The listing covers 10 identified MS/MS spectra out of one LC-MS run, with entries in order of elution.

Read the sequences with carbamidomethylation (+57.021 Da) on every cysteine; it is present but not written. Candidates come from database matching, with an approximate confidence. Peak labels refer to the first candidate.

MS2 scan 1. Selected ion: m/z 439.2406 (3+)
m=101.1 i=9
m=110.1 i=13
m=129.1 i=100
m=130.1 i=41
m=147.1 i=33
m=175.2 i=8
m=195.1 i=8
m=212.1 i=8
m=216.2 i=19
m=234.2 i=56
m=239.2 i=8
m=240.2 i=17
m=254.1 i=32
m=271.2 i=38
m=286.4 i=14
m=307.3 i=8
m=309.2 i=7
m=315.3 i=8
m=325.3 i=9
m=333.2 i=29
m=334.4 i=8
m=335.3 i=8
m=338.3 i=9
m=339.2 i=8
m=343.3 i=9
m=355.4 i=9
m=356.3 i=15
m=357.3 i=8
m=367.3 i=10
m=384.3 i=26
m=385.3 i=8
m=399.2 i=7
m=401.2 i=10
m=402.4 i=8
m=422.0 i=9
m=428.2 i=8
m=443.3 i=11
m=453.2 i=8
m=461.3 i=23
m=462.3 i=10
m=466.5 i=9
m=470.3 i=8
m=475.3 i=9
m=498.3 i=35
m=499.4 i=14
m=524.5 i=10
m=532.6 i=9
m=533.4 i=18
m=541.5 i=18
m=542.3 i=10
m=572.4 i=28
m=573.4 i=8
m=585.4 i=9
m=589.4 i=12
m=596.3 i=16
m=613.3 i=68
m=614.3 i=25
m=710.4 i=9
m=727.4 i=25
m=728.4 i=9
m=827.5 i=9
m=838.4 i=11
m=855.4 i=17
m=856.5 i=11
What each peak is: {"y1 +K": 147.1, "y2 +S": 234.2, "y3 +V": 333.2, "y4 +K": 461.3, "y5 +Q": 589.4, "b2 +NR": 271.2, "b3 +I": 384.3, "b4 +N": 498.3, "b5 +D": 613.3, "b5++": 307.3, "b6 +N": 727.4, "b7 +Q": 855.4, "b7++": 428.2, "b10++ +KVS": 585.4, "y1-H2O": 129.1, "y2-H2O": 216.2, "y4-H2O": 443.3, "y5-NH3": 572.4, "b2-NH3": 254.1, "a3": 356.3, "a4": 470.3, "b3 isotope": 385.3, "y4 isotope": 462.3, "b4 isotope": 499.4, "y5-NH3 isotope": 573.4, "b5 isotope": 614.3, "b6 isotope": 728.4, "b7 isotope": 856.5}
Best hit: NRINDNQKVSK
Probability correct: 0.99

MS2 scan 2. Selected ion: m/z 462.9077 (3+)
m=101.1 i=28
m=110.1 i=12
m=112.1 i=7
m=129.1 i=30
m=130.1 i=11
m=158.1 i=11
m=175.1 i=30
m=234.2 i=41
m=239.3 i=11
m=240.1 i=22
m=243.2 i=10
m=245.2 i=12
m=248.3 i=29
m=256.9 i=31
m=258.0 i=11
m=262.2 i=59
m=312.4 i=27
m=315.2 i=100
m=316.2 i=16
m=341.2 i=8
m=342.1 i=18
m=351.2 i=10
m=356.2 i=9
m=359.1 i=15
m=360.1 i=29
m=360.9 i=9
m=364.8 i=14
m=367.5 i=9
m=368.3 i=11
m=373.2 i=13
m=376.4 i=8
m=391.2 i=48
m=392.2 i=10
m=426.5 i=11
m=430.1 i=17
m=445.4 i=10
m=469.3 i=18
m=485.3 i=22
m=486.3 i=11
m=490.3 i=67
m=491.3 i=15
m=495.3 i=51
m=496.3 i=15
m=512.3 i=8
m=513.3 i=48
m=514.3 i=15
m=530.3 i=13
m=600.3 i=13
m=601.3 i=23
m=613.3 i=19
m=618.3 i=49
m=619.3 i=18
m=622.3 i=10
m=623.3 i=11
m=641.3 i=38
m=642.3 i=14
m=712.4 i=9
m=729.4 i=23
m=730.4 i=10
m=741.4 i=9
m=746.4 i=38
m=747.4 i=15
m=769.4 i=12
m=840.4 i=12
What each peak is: {"y1 +R": 175.1, "y2 +S": 262.2, "y3 +E": 391.2, "y4 +V": 490.3, "y5 +Q": 618.3, "y6 +Q": 746.4, "b3 +RTG": 315.2, "b5 +PT": 513.3, "b6 +Q": 641.3, "b7 +Q": 769.4, "y2-NH3": 245.2, "y3-H2O": 373.2, "y5-H2O": 600.3, "y5-NH3": 601.3, "b5-H2O": 495.3, "b6-H2O": 623.3, "b6-H2O++": 312.4, "b7-H2O++": 376.4, "a5": 485.3, "y1-NH3 or b3++": 158.1, "y3 isotope": 392.2, "y4 isotope": 491.3, "b5 isotope": 514.3, "y5 isotope": 619.3, "b6 isotope": 642.3, "y6 isotope": 747.4}
Best hit: RTGPTQQQVESR
Probability correct: 0.99

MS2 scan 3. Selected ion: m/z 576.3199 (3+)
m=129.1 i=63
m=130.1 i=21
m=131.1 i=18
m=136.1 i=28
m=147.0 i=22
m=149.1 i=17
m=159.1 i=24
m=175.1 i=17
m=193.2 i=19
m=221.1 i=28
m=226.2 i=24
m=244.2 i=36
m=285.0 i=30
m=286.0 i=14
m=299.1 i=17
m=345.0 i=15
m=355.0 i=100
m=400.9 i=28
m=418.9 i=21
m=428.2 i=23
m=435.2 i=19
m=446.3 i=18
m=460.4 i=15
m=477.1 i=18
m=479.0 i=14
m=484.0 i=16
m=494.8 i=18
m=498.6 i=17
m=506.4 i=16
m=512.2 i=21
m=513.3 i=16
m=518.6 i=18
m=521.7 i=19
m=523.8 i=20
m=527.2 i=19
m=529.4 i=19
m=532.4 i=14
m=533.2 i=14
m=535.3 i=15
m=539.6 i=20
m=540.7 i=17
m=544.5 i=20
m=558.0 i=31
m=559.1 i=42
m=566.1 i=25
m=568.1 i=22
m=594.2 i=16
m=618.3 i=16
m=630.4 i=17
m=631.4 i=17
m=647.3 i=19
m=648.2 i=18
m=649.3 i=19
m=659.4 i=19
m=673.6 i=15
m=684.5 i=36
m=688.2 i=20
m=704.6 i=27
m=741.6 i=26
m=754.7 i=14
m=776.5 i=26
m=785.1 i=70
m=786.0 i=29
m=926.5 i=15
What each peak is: {"y1 +K": 147.0, "y2 +P": 244.2, "y4 +PS": 428.2, "y5 +T": 529.4, "y6 +T": 630.4, "y9 +PAK": 926.5, "y13++": 684.5, "y14++ +N": 741.6, "y15++ +S": 785.1, "b2 +GT": 159.1, "b6": 532.4, "b7 +R": 688.2, "y1-H2O": 129.1}
Best hit: GTSNATRIPAKTTPSPK
Probability correct: 0.99

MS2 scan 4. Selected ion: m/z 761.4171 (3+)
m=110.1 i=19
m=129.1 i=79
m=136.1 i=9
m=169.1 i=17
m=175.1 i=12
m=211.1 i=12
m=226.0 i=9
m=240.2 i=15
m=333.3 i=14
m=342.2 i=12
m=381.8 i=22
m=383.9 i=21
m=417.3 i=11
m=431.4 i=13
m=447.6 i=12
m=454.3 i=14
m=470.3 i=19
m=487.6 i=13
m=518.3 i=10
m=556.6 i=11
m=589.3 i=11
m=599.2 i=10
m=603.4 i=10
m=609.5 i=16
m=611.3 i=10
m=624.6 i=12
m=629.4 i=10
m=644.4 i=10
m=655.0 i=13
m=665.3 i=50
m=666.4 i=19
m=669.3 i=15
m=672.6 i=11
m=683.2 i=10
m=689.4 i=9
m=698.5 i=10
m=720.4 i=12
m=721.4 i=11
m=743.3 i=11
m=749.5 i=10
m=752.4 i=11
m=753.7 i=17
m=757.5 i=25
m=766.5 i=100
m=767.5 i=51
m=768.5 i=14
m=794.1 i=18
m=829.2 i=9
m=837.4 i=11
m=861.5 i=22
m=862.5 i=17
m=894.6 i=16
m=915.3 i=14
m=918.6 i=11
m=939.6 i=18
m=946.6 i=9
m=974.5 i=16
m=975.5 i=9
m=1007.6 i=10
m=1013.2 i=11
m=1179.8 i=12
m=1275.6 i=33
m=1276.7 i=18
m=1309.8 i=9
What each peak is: {"y1 +R": 175.1, "y4 +HGT": 470.3, "y6 +AK": 669.3, "y7 +P": 766.5, "y7++": 383.9, "y8 +K": 894.6, "y9 +L": 1007.6, "y12++ +EGD": 655.0, "y17++": 915.3, "b4": 454.3, "b6 +PN": 665.3, "b7++ +P": 381.8, "b8 +V": 861.5, "b8++": 431.4, "b9 +I": 974.5, "b12 +EGD": 1275.6, "y7-NH3": 749.5, "b2-NH3": 211.1, "b12-H2O++": 629.4, "a9": 946.6, "y3 or b6++": 333.3, "imm H": 110.1, "b6 isotope": 666.4, "y7 isotope": 767.5, "b12 isotope": 1276.7}
Best hit: ARPEPNPVIEGDLKPAKHGTR
Probability correct: 0.99

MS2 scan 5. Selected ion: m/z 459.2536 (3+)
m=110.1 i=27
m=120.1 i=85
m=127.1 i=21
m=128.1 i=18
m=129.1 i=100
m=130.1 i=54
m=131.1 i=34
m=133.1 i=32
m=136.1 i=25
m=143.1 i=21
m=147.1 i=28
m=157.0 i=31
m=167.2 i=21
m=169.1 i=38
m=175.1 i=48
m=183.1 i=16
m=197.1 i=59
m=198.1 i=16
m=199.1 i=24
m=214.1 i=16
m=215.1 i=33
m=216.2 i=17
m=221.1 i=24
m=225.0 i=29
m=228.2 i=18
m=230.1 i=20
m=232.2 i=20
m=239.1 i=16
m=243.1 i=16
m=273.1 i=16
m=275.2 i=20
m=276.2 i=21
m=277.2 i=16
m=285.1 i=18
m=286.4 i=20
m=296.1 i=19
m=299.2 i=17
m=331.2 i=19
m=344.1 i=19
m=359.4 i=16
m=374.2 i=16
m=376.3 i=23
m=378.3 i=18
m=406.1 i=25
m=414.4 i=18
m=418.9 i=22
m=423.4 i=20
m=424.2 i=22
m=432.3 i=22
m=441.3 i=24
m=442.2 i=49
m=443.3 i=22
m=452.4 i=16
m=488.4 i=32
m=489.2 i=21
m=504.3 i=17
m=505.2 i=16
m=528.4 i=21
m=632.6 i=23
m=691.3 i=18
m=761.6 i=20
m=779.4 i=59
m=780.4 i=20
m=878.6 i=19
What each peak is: {"y1 +K": 147.1, "y2 +K": 275.2, "y3 +V": 374.2, "y6 +FEE": 779.4, "y7 +V": 878.6, "y8++ +P": 488.4, "b2 +EL": 243.1, "b6++": 299.2, "y1-H2O": 129.1, "b2-H2O": 225.0, "b3-H2O": 296.1, "a2": 215.1, "imm F": 120.1, "y6 isotope": 780.4}
Best hit: ELASPVFEEVKK
Probability correct: 0.99

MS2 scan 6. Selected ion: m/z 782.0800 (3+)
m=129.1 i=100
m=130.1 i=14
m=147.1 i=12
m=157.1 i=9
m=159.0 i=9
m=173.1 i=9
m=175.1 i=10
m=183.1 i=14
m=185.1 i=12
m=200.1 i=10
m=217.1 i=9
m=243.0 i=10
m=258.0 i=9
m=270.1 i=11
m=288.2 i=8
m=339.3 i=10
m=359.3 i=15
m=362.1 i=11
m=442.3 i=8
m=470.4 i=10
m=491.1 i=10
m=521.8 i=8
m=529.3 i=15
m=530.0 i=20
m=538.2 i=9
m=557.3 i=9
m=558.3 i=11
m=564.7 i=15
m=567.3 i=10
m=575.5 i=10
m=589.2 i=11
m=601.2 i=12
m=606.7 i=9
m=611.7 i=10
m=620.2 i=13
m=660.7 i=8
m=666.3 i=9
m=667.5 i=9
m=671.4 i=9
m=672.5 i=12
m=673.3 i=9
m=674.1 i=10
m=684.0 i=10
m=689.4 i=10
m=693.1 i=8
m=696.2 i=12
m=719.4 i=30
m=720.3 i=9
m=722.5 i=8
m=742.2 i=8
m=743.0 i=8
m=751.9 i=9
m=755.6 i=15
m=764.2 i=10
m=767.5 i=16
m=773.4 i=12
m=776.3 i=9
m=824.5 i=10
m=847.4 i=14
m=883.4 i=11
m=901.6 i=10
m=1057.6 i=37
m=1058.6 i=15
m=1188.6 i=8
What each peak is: {"y1 +K": 147.1, "y4 +AGS": 362.1, "y5 +E": 491.1, "y6 +E": 620.2, "y7 +V": 719.4, "y8 +K": 847.4, "y10 +PL": 1057.6, "y10++": 529.3, "y11++ +A": 564.7, "y14++ +VSE": 722.5, "b2 +AK": 200.1, "b6": 558.3, "b7 +I": 671.4, "b9 +ET": 901.6, "b14++": 693.1, "y2-NH3": 217.1, "b2-NH3": 183.1, "b9-H2O": 883.4, "b14-H2O++": 684.0, "a12": 1188.6, "y1-H2O or b3++": 129.1, "precursor-H2O+++": 776.3, "y7 isotope": 720.3, "y10 isotope": 1058.6}
Best hit: AKGTEAIETVSEAPLKVEEAGSK
Probability correct: 0.99

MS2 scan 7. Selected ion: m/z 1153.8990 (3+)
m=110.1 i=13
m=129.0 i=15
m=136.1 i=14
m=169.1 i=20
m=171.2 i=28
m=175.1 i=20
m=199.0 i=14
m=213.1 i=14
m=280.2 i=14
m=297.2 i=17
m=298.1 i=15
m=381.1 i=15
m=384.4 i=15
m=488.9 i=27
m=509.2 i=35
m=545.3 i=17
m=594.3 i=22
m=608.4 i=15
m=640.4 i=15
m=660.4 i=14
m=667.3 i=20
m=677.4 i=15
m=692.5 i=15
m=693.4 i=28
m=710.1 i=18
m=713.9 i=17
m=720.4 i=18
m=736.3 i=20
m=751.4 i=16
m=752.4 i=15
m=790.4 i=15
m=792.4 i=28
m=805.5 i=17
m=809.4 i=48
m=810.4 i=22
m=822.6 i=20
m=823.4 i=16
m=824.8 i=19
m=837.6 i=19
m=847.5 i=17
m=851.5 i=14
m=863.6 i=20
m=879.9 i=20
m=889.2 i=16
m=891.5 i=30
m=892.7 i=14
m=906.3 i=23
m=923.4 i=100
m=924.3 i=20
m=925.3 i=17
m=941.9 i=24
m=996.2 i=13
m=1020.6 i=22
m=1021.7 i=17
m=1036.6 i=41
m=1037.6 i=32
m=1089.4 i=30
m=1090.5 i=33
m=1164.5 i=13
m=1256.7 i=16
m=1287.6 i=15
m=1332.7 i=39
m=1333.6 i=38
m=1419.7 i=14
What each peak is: {"y1 +R": 175.1, "y4 +CSS": 509.2, "y5 +V": 608.4, "y8 +GGS": 809.4, "y9 +N": 923.4, "y10 +L": 1036.6, "y11 +Q": 1164.5, "y13 +PA": 1332.7, "y14 +S": 1419.7, "b7": 792.4, "b8 +V": 891.5, "b9 +E": 1020.6, "b12 +GPL": 1287.6, "b13++ +P": 693.4, "b14++ +S": 736.3, "b18++": 941.9, "y17-H2O++": 837.6, "a2": 171.2, "imm H": 110.1, "y8 isotope": 810.4, "b8 isotope": 892.7, "y9 isotope": 924.3, "b9 isotope": 1021.7, "y10 isotope": 1037.6, "y13 isotope": 1333.6}
Best hit: VVPTEEHVEGPLPSPVTNGTSPAQLNGGSVCSSR
Probability correct: 0.99

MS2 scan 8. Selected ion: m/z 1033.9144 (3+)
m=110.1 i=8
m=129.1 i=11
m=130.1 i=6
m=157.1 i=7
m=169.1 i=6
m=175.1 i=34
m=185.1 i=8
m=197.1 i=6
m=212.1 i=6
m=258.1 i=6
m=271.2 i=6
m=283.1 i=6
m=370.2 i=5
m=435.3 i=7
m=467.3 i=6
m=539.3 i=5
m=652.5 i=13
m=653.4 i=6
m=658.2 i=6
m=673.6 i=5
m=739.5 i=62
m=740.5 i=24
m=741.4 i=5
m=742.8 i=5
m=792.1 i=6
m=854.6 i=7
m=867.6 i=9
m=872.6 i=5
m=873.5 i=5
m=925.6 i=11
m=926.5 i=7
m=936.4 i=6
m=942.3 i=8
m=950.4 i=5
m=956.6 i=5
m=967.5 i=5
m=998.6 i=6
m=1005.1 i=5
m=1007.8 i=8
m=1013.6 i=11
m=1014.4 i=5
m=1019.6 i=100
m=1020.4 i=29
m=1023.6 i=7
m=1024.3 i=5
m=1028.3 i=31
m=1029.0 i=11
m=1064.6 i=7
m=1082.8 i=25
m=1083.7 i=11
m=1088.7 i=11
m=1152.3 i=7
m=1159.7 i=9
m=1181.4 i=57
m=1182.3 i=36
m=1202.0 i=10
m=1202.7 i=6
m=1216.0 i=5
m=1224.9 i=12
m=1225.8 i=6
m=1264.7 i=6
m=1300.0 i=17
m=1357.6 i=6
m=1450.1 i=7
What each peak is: {"y1 +R": 175.1, "y6": 652.5, "y7 +S": 739.5, "y8 +D": 854.6, "y9 +A": 925.6, "y19++": 942.3, "y20++ +I": 998.6, "y22++ +PA": 1082.8, "b10": 936.4, "b15++": 673.6, "b25++": 1181.4, "b26++ +S": 1224.9, "b29++ +PPA": 1357.6, "y1-H2O": 157.1, "y2-NH3": 271.2, "y10-NH3": 1064.6, "b2-H2O": 185.1, "b6-H2O": 467.3, "precursor-H2O+++": 1028.3, "y7 isotope": 740.5, "y9 isotope": 926.5}
Best hit: TTGGPAPVVRPAIAGVATTTSLRADSPPAVIR
Probability correct: 0.90

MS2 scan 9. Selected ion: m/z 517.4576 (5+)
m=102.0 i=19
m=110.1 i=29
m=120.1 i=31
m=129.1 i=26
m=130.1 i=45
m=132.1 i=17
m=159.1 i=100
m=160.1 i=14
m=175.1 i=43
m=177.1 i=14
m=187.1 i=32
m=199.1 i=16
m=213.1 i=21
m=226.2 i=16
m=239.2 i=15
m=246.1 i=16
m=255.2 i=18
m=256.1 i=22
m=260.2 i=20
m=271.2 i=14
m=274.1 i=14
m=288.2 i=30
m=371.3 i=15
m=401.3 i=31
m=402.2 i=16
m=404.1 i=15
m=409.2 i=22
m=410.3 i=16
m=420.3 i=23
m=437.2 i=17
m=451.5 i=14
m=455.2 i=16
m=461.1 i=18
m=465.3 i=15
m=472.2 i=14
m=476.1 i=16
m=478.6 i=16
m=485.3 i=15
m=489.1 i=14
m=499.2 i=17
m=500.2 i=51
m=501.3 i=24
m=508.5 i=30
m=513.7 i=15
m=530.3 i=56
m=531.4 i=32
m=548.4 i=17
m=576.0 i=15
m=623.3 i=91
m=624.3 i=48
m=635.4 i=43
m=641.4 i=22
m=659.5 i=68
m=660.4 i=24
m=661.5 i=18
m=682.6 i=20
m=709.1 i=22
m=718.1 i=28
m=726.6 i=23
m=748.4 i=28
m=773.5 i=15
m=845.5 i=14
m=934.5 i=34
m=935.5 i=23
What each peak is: {"y1 +R": 175.1, "y2 +L": 288.2, "y3 +L": 401.3, "y4 +E": 530.3, "y5 +E": 659.5, "y6 +W": 845.5, "b2++ +QK": 129.1, "b13++": 726.6, "y2-NH3": 271.2, "y5-H2O": 641.4, "b2-H2O": 239.2, "imm H": 110.1, "imm W": 159.1, "y5 isotope": 660.4}
Best hit: QKHSWGKDNSPDALSSWEELLR
Probability correct: 0.90

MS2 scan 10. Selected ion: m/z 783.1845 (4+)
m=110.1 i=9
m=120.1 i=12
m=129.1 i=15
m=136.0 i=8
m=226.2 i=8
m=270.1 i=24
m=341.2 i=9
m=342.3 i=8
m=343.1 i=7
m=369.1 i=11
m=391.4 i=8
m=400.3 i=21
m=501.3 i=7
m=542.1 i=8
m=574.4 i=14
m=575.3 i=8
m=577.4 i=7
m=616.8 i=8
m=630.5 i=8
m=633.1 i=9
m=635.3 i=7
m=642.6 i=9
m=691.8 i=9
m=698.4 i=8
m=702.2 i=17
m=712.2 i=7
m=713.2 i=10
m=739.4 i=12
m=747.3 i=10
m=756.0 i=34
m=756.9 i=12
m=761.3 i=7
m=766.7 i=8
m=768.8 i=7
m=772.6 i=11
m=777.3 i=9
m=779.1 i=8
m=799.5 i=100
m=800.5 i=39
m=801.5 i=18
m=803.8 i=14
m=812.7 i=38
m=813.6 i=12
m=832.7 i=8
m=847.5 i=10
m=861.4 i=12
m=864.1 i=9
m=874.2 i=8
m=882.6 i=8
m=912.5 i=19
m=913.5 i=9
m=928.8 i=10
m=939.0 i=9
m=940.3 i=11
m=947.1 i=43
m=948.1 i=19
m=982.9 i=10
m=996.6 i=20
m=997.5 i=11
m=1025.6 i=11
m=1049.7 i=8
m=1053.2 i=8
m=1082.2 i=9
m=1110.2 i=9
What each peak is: {"y7": 702.2, "y8 +P": 799.5, "y8++": 400.3, "y9 +I": 912.5, "y10 +I": 1025.6, "b13++": 698.4, "b14++ +D": 756.0, "b15++ +L": 812.7, "b18++ +PGD": 947.1, "b19++ +V": 996.6, "b20++ +L": 1053.2, "y6 or b16+++": 574.4, "imm H": 110.1, "y8 isotope": 800.5, "y9 isotope": 913.5}
Best hit: LSETETGKHVSILDLPGDVLIIPQATLGGR
Probability correct: 0.90

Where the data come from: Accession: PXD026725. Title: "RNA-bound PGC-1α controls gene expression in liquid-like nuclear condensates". The sample was taken from Mus musculus. enzyme=trypsin. The fragment scans are low resolution (about ±0.5 m/z).